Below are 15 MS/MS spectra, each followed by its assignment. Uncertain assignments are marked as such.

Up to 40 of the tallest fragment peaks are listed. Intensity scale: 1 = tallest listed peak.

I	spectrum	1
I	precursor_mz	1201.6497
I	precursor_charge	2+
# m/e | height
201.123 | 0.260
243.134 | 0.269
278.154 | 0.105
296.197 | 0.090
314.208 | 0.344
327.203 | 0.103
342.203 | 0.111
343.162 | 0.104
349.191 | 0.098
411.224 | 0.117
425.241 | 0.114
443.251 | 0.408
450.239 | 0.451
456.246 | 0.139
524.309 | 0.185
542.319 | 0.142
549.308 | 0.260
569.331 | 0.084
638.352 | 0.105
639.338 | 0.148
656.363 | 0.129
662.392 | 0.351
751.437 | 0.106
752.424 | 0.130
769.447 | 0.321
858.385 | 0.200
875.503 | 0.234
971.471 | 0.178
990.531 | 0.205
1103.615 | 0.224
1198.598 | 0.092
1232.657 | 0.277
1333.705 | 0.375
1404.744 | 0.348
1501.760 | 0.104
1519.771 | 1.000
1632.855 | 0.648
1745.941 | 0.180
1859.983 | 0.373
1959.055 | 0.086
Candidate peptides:
1. SLLEVNLIDATELDNVLVTAMK isolated at M+1 90%
Identified fragments:
| m/z | ion |
|---|---|
| 201.123 | b2 |
| 243.134 | int(LE) |
| 278.154 | y2 |
| 296.197 | b3-H2O |
| 314.208 | b3 |
| 327.203 | int(VNL) |
| 342.203 | int(LEV) |
| 343.162 | int(EVN) |
| 349.191 | y3 |
| 425.241 | b4-H2O |
| 443.251 | b4 |
| 450.239 | y4 |
| 456.246 | int(LEVN) |
| 524.309 | b5-H2O |
| 542.319 | b5 |
| 549.308 | y5 |
| 638.352 | b6-H2O |
| 639.338 | b6-NH3 |
| 656.363 | b6 |
| 662.392 | y6 |
| 751.437 | b7-H2O |
| 752.424 | b7-NH3 |
| 769.447 | b7 |
| 875.503 | y8 |
| 990.531 | y9 |
| 1103.615 | y10 |
| 1232.657 | y11 |
| 1333.705 | y12 |
| 1404.744 | y13 |
| 1501.760 | y14-H2O |
| 1519.771 | y14 |
| 1632.855 | y15 |
| 1745.941 | y16 |
| 1859.983 | y17 |
| 1959.055 | y18 |

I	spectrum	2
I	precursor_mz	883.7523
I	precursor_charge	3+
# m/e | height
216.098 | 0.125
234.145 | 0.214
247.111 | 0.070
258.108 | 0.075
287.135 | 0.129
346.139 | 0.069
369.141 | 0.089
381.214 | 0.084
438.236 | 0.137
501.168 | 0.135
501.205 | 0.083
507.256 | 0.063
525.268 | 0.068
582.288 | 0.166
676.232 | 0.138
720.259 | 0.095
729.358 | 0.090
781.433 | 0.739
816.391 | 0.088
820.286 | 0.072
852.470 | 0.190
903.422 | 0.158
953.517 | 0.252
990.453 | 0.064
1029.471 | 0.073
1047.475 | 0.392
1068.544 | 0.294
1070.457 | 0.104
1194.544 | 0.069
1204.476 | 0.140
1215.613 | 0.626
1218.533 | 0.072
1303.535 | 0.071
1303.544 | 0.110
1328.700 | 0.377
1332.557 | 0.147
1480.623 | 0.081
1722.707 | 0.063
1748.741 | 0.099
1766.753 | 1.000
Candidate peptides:
1. QEQGEGETFDTVIFDTAPTGHTLR 90%
Precursor mass error: -0.1 ppm
Identified fragments:
| m/z | ion |
|---|---|
| 258.108 | b2 |
| 369.141 | b3-NH3 |
| 781.433 | y7 |
| 852.470 | y8 |
| 953.517 | y9 |
| 1068.544 | y10 |
| 1204.476 | b11-H2O |
| 1215.613 | y11 |
| 1303.544 | b12-H2O |
| 1328.700 | y12 |

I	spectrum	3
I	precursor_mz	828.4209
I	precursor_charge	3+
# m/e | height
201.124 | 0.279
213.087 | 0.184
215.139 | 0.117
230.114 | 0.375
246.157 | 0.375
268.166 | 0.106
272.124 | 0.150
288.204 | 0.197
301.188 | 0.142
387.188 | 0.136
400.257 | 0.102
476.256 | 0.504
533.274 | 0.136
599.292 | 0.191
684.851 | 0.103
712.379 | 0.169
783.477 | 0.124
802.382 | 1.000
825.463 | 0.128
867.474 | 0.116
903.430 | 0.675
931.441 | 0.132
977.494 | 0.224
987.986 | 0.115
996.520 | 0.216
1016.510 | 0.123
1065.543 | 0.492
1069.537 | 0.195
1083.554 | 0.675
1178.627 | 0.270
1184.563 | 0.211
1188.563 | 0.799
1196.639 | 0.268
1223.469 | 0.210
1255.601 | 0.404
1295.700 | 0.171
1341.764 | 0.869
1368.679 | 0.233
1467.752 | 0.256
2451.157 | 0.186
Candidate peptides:
1. IALVHDFAESLVGDITPNDPMTK 90%
Precursor mass error: -0.2 ppm
Identified fragments:
| m/z | ion |
|---|---|
| 201.124 | int(SL) |
| 213.087 | int(DP) |
| 215.139 | int(IT) |
| 272.124 | int(VGD) |
| 387.188 | int(GDIT) |
| 476.256 | y4 |
| 533.274 | b10-H2O²⁺ |
| 802.382 | y7 |
| 867.474 | b8 |
| 903.430 | y8 |
| 996.520 | b9 |
| 1016.510 | y9 |
| 1065.543 | b10-H2O |
| 1083.554 | b10 |
| 1178.627 | b11-H2O |
| 1188.563 | y11 |
| 1196.639 | b11 |
| 1295.700 | b12 |
| 1467.752 | b14 |

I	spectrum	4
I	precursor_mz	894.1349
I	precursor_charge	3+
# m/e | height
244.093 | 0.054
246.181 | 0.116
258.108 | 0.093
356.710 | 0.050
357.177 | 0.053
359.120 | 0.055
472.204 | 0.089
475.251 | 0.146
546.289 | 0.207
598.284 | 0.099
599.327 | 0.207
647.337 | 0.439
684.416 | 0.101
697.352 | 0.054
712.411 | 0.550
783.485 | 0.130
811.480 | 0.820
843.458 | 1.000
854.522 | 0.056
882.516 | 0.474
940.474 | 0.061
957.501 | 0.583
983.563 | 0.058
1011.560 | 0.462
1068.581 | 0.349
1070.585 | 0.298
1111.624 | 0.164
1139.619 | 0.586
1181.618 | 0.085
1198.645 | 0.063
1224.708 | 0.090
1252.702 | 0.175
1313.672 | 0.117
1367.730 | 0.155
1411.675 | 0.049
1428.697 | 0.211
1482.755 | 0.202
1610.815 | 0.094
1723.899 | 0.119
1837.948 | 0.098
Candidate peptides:
1. RNNTIIVAEGALDDQLNPVTANDVK 99%
Precursor mass error: +0.0 ppm
Identified fragments:
| m/z | ion |
|---|---|
| 244.093 | int(DQ) |
| 246.181 | y2 |
| 258.108 | int(AEG) |
| 356.710 | b6²⁺ |
| 357.177 | int(DQL) |
| 359.120 | int(DDQ) |
| 472.204 | int(LDDQ) |
| 475.251 | y4 |
| 546.289 | y5 |
| 598.284 | int(PVTAND) |
| 599.327 | b5 |
| 647.337 | y6 |
| 684.416 | a6 |
| 712.411 | b6 |
| 783.485 | a7 |
| 811.480 | b7 |
| 843.458 | y8 |
| 854.522 | a8 |
| 882.516 | b8 |
| 940.474 | y9-NH3 |
| 957.501 | y9 |
| 983.563 | a9 |
| 1011.560 | b9 |
| 1068.581 | b10 |
| 1070.585 | y10 |
| 1111.624 | a11 |
| 1139.619 | b11 |
| 1181.618 | y11-NH3 |
| 1198.645 | y11 |
| 1224.708 | a12 |
| 1252.702 | b12 |
| 1313.672 | y12 |
| 1367.730 | b13 |
| 1411.675 | y13-NH3 |
| 1428.697 | y13 |
| 1482.755 | b14 |
| 1610.815 | b15 |
| 1723.899 | b16 |
| 1837.948 | b17 |

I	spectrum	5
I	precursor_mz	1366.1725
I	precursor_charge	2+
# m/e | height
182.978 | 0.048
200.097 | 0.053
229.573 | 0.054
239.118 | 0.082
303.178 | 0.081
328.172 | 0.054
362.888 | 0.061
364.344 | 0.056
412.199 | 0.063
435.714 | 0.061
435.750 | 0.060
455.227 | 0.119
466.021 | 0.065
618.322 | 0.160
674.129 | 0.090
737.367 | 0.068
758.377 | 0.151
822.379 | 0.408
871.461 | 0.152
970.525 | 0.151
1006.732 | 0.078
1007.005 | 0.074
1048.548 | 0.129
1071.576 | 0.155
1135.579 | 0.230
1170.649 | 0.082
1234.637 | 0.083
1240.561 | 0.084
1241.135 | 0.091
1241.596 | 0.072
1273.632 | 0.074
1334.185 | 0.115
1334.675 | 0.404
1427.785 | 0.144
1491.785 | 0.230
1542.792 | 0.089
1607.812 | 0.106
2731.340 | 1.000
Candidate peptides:
1. WPGATQIQNEDGSLVSLIGM(+15.99)SVEQR 90%
Precursor mass error: +0.8 ppm
Identified fragments:
| m/z | ion |
|---|---|
| 303.178 | y2 |
| 412.199 | b4 |
| 455.227 | int(PGATQ) |
| 618.322 | y5 |
| 737.367 | b7-NH3 |
| 758.377 | y7-CH4SO |
| 822.379 | y7 |
| 871.461 | y8-CH4SO |
| 1048.548 | y9 |
| 1071.576 | y10-CH4SO |
| 1135.579 | y10 |
| 1170.649 | y11-CH4SO |
| 1234.637 | y11 |
| 1240.561 | b11 |
| 1427.785 | y14-CH4SO |
| 1491.785 | y14 |
| 2731.340 | precursor |

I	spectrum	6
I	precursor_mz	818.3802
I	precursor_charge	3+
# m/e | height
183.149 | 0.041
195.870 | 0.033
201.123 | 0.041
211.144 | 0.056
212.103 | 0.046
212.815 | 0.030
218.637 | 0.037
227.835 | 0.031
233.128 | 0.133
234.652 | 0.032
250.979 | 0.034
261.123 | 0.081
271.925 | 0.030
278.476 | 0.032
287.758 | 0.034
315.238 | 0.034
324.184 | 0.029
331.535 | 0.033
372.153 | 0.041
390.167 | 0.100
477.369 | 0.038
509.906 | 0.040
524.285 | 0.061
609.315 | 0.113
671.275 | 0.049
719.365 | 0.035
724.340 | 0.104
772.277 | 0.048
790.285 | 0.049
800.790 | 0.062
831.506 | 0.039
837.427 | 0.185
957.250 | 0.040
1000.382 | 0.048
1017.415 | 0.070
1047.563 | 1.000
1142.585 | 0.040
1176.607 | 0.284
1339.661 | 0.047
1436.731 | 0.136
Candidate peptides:
1. NEQTDDSINPYEPLIDWFTR 90%
Precursor mass error: +0.2 ppm
Identified fragments:
| m/z | ion |
|---|---|
| 183.149 | int(PL-CO) |
| 201.123 | int(SI) |
| 211.144 | int(PL) |
| 212.103 | int(NP) |
| 233.128 | int(PY-CO) |
| 261.123 | int(PY) |
| 372.153 | b3 |
| 390.167 | int(PYE) |
| 524.285 | y8²⁺ |
| 609.315 | y4 |
| 724.340 | y5 |
| 772.277 | b7-H2O |
| 790.285 | b7 |
| 837.427 | y6 |
| 1000.382 | b9-NH3 |
| 1017.415 | b9 |
| 1047.563 | y8 |
| 1176.607 | y9 |
| 1339.661 | y10 |
| 1436.731 | y11 |

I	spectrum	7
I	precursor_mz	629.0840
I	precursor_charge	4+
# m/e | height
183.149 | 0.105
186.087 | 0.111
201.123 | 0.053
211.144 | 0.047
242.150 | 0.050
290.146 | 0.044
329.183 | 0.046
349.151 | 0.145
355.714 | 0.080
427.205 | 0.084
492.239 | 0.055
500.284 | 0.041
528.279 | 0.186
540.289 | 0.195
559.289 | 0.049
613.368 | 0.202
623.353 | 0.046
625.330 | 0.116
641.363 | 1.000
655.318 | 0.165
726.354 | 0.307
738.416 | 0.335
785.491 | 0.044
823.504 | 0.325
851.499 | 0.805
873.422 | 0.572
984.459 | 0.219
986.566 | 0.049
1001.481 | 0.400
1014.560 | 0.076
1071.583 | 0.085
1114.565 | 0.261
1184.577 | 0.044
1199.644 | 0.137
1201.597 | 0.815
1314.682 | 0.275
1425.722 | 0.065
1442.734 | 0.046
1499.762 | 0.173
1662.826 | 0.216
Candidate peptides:
1. ERELLPIYGQISLQFADLHDR 98%
Precursor mass error: -0.2 ppm
Identified fragments:
| m/z | ion |
|---|---|
| 183.149 | int(LP-CO) |
| 186.087 | int(GQ) |
| 201.123 | int(IS) |
| 211.144 | int(LP) |
| 242.150 | int(QI) |
| 290.146 | y2 |
| 329.183 | int(QIS) |
| 349.151 | int(YGQ) |
| 427.205 | y3 |
| 492.239 | y8-H2O²⁺ |
| 500.284 | a4 |
| 528.279 | b4 |
| 540.289 | y4 |
| 559.289 | int(PIYGQ) |
| 613.368 | a5 |
| 623.353 | b5-H2O |
| 641.363 | b5 |
| 655.318 | y5 |
| 726.354 | y6 |
| 738.416 | b6 |
| 823.504 | a7 |
| 851.499 | b7 |
| 873.422 | y7 |
| 984.459 | y8-NH3 |
| 986.566 | a8 |
| 1001.481 | y8 |
| 1014.560 | b8 |
| 1071.583 | b9 |
| 1114.565 | y9 |
| 1184.577 | y10-NH3 |
| 1199.644 | b10 |
| 1201.597 | y10 |
| 1314.682 | y11 |
| 1425.722 | y12-NH3 |
| 1442.734 | y12 |
| 1499.762 | y13 |
| 1662.826 | y14 |

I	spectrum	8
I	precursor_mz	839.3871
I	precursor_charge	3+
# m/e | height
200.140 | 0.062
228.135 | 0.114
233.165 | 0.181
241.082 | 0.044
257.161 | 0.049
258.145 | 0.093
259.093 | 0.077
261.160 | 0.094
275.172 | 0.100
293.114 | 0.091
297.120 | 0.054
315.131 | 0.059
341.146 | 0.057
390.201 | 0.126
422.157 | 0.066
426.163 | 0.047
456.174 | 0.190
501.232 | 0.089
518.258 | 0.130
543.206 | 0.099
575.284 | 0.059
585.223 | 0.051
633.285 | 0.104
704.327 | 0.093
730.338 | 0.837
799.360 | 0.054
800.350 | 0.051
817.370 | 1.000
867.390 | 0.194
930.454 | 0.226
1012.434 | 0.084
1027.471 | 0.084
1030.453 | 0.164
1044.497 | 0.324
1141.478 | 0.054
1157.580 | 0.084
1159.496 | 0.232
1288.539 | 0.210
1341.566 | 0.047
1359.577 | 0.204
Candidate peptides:
1. FLEGQEYYEEALNISPDQDQK 99%
Precursor mass error: +0.2 ppm
Identified fragments:
| m/z | ion |
|---|---|
| 200.140 | int(LN-CO) |
| 228.135 | int(LN) |
| 233.165 | a2 |
| 241.082 | int(EE-H2O) |
| 257.161 | y2-H2O |
| 258.145 | y2-NH3 |
| 259.093 | int(EE) |
| 261.160 | b2 |
| 275.172 | y2 |
| 293.114 | int(EY) |
| 297.120 | int(EGQ-H2O) |
| 315.131 | int(EGQ) |
| 341.146 | int(PDQ) |
| 390.201 | b3 |
| 422.157 | int(YEE) |
| 456.174 | int(EYY) |
| 501.232 | y4-NH3 |
| 518.258 | y4 |
| 575.284 | b5 |
| 585.223 | int(EYYE) |
| 633.285 | y5 |
| 704.327 | b6 |
| 730.338 | y6 |
| 799.360 | y7-H2O |
| 800.350 | y7-NH3 |
| 817.370 | y7 |
| 867.390 | b7 |
| 930.454 | y8 |
| 1012.434 | b8-H2O |
| 1027.471 | y9-NH3 |
| 1030.453 | b8 |
| 1044.497 | y9 |
| 1141.478 | b9-H2O |
| 1157.580 | y10 |
| 1159.496 | b9 |
| 1288.539 | b10 |
| 1341.566 | b11-H2O |
| 1359.577 | b11 |

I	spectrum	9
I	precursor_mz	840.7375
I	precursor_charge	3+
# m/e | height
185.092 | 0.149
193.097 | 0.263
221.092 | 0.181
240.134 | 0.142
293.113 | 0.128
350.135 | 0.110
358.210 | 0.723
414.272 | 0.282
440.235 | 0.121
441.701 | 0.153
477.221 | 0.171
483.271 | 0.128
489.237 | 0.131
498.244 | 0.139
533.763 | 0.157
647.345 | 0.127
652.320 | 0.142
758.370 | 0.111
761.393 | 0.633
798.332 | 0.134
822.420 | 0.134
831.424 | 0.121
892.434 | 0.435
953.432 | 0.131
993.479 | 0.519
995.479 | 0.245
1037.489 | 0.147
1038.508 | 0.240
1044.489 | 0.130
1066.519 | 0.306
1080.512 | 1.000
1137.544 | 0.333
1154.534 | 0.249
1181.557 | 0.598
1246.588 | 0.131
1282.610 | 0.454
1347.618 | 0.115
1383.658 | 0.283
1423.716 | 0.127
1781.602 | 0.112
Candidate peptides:
1. IPHSVSDTSAAATTTSTMNNSALSR 90%
Precursor mass error: -0.6 ppm
Identified fragments:
| m/z | ion |
|---|---|
| 358.210 | y3-NH3 |
| 489.237 | b10-H2O²⁺ |
| 498.244 | b10²⁺ |
| 533.763 | b11²⁺ |
| 647.345 | y6 |
| 761.393 | y7 |
| 892.434 | y8 |
| 993.479 | y9 |
| 995.479 | b10 |
| 1066.519 | b11 |
| 1080.512 | y10 |
| 1181.557 | y11 |
| 1282.610 | y12 |
| 1383.658 | y13 |

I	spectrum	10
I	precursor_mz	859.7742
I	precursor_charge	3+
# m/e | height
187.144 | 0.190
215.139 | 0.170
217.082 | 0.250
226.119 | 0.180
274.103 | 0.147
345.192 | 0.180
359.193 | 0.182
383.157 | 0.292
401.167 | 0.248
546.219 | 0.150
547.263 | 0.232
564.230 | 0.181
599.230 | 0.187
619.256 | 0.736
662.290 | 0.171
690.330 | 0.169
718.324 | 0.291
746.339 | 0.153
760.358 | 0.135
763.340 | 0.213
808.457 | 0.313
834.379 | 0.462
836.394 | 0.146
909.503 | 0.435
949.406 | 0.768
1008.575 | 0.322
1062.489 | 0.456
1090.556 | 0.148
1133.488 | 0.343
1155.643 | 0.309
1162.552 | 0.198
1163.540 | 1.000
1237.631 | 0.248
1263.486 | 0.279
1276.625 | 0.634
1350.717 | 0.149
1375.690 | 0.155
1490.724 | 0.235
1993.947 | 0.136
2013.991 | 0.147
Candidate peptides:
1. LTSFDSSQVTENLFVTGFSTGVIK 60%
Identified fragments:
| m/z | ion |
|---|---|
| 187.144 | a2 |
| 215.139 | b2 |
| 808.457 | y8 |
| 909.503 | y9 |
| 1008.575 | y10 |
| 1155.643 | y11 |

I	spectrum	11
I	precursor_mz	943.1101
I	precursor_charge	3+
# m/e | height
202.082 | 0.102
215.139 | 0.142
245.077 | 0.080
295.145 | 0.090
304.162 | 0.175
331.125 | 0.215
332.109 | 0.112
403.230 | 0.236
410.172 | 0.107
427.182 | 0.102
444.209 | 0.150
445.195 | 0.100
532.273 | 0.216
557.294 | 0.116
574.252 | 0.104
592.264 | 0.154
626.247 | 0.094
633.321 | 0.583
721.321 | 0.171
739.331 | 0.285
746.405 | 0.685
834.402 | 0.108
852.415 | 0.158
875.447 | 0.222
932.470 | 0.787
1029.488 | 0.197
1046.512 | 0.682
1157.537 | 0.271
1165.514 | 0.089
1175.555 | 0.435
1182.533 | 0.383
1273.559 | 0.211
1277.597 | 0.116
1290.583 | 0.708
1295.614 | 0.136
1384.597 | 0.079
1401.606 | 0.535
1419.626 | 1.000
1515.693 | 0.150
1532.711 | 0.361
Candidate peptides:
1. LTDDFFISNELIEDENGELTEVER 99%
Precursor mass error: +0.1 ppm
Identified fragments:
| m/z | ion |
|---|---|
| 202.082 | int(SN) |
| 215.139 | b2 |
| 245.077 | int(ED) |
| 295.145 | int(FF) |
| 304.162 | y2 |
| 331.125 | int(SNE) |
| 332.109 | int(TDD) |
| 403.230 | y3 |
| 410.172 | int(DFF) |
| 427.182 | b4-H2O |
| 444.209 | int(ISNE) |
| 445.195 | b4 |
| 532.273 | y4 |
| 574.252 | b5-H2O |
| 592.264 | b5 |
| 633.321 | y5 |
| 721.321 | b6-H2O |
| 739.331 | b6 |
| 746.405 | y6 |
| 834.402 | b7-H2O |
| 852.415 | b7 |
| 875.447 | y7 |
| 932.470 | y8 |
| 1029.488 | y9-NH3 |
| 1046.512 | y9 |
| 1157.537 | y10-H2O |
| 1165.514 | b10-NH3 |
| 1175.555 | y10 |
| 1182.533 | b10 |
| 1273.559 | y11-NH3 |
| 1277.597 | b11-H2O |
| 1290.583 | y11 |
| 1295.614 | b11 |
| 1401.606 | y12-H2O |
| 1419.626 | y12 |
| 1515.693 | y13-NH3 |
| 1532.711 | y13 |

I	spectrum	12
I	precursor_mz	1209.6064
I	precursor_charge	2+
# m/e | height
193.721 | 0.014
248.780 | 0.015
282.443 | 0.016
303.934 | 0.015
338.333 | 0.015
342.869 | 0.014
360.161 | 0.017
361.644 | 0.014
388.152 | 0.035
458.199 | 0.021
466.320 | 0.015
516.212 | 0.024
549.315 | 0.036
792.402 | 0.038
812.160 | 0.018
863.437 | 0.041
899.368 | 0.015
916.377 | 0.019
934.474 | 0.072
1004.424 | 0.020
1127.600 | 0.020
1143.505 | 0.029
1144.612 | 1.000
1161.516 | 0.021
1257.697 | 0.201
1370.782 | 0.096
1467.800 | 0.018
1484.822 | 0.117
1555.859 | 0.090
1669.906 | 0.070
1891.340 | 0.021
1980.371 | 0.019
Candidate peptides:
1. EFEAGSQNANLLPIAANEFNLR 90%
Precursor mass error: +0.3 ppm
Identified fragments:
| m/z | ion |
|---|---|
| 388.152 | b3-H2O |
| 516.212 | b5-H2O |
| 549.315 | y4 |
| 792.402 | y6 |
| 863.437 | y7 |
| 916.377 | b9-H2O |
| 934.474 | y8 |
| 1143.505 | b11-H2O |
| 1144.612 | y10 |
| 1161.516 | b11 |
| 1257.697 | y11 |
| 1370.782 | y12 |
| 1467.800 | y13-NH3 |
| 1484.822 | y13 |
| 1555.859 | y14 |
| 1669.906 | y15 |

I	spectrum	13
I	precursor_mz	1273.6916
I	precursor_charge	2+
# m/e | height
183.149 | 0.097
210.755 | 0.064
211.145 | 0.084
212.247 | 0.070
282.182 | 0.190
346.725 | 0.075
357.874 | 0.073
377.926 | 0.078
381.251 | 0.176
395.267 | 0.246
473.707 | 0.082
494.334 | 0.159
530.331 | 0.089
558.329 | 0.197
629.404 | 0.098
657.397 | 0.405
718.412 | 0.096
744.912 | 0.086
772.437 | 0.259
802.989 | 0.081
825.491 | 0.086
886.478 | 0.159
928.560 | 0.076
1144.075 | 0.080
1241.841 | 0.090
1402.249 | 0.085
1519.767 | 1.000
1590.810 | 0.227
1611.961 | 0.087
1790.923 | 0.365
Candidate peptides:
1. VPIALYVSLAPMYLENPLQGVMK 90%
Precursor mass error: -0.1 ppm
Identified fragments:
| m/z | ion |
|---|---|
| 183.149 | int(PI-CO) |
| 211.145 | int(PI) |
| 282.182 | int(PIA) |
| 381.251 | b4 |
| 395.267 | int(PIAL) |
| 494.334 | b5 |
| 558.329 | int(PIALY) |
| 629.404 | a6 |
| 657.397 | b6 |
| 772.437 | y7 |
| 825.491 | b8-H2O |
| 886.478 | y8 |
| 1519.767 | y13 |
| 1590.810 | y14 |
| 1790.923 | y16 |

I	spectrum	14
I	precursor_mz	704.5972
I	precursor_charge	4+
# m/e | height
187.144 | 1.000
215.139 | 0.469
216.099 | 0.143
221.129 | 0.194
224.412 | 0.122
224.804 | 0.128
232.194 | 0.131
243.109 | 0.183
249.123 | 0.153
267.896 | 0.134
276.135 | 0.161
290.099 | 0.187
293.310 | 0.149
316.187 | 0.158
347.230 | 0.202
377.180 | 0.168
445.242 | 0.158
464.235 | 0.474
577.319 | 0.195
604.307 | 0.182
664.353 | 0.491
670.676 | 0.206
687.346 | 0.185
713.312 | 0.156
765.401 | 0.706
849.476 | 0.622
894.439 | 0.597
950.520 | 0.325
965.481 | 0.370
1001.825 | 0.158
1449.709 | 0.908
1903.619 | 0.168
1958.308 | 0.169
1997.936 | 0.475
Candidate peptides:
1. TLTFQNISSDMKPQSTAAETSISTEK 90%
Precursor mass error: +0.1 ppm
Identified fragments:
| m/z | ion |
|---|---|
| 187.144 | a2 |
| 215.139 | b2 |
| 216.099 | int(QS) |
| 221.129 | int(TF-CO) |
| 243.109 | int(QN) |
| 249.123 | int(TF) |
| 276.135 | int(FQ) |
| 290.099 | int(SSD) |
| 316.187 | b3 |
| 377.180 | int(TFQ) |
| 445.242 | b4-H2O |
| 464.235 | y4 |
| 577.319 | y5 |
| 664.353 | y6 |
| 687.346 | b6-H2O |
| 765.401 | y7 |
| 894.439 | y8 |
| 965.481 | y9 |
| 1449.709 | y14 |
| 1997.936 | y19 |

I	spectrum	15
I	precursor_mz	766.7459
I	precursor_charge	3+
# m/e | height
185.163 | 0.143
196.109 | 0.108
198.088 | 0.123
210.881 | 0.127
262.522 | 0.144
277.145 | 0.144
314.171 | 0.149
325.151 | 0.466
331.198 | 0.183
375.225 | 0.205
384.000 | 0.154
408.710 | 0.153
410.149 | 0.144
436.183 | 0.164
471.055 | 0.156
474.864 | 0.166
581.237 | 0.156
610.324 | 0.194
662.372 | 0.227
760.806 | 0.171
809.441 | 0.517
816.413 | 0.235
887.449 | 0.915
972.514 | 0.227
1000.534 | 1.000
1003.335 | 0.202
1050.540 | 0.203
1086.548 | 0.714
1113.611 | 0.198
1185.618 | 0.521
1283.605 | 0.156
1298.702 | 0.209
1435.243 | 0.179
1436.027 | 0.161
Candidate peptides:
1. SASKEEIAALIVNYFSSIVEK 90%
Precursor mass error: +0.2 ppm
Identified fragments:
| m/z | ion |
|---|---|
| 314.171 | int(EIA) |
| 375.225 | y3 |
| 408.710 | b8²⁺ |
| 662.372 | y6 |
| 809.441 | y7 |
| 816.413 | b8 |
| 887.449 | b9 |
| 972.514 | y8 |
| 1000.534 | b10 |
| 1086.548 | y9 |
| 1113.611 | b11 |
| 1185.618 | y10 |
| 1298.702 | y11 |

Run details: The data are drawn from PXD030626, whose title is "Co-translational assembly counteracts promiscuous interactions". This sample is of Saccharomyces cerevisiae origin. The study asks whether structural motifs in yeast nucleoporins drive co-translational assembly of nuclear pore subcomplexes. Quantitative mass spectrometry of StrepII-tagged Nsp1 pull-downs compared complex composition between Nup57 wild-type and Nup57 mutant strains (alpha-beta domain deletion and CCS1 chimeras with Nup82). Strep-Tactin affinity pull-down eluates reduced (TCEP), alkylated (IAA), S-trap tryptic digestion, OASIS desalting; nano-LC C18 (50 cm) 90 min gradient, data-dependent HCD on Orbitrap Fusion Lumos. Digestion protease: trypsin. Data acquired on Orbitrap Fusion Lumos. These are deconvoluted peaks, so an ion of higher charge, the precursor included, can appear at its 1+ m/z.